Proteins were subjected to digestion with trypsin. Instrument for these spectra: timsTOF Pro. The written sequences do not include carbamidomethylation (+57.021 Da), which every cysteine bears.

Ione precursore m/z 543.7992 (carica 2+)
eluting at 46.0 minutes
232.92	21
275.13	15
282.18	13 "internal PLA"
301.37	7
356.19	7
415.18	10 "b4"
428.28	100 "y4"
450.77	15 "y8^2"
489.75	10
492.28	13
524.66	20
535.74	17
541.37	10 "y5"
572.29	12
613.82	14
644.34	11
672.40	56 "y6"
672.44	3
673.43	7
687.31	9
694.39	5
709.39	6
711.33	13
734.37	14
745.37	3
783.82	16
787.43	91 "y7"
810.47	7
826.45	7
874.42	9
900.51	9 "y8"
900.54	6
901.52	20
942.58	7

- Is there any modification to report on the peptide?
  No, there is none to report.

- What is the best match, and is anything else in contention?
  DALDMLPLAK
Match probability: 0.99

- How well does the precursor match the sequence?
  By calculation the m/z is 543.7968, which means an error of +4.4 ppm.